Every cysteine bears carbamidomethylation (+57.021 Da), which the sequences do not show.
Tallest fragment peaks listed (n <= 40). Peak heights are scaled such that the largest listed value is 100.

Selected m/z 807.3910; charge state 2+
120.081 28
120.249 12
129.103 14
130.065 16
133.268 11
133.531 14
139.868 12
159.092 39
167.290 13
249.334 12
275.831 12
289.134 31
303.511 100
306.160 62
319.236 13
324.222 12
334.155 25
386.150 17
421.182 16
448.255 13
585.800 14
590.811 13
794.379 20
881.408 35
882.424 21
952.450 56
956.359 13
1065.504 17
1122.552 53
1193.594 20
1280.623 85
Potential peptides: {"WFSAGLASNSSW(diox)LR": "very weak, 35%"}
Neutral mass: 1612.767 Da
Ion assignments: 1280.623: y12 | 306.160: a2 | 952.450: y8 | 1122.552: y10 | 159.092: immonium W | 881.408: y7 | 120.081: immonium F | 334.155: b2 | 794.379: y6 | 1193.594: y11 | 421.182: b3

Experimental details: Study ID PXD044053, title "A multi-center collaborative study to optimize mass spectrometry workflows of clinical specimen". Sample source (organism): Homo sapiens. The proteins underwent trypsin digestion. The peptide ions were fragmented by HCD.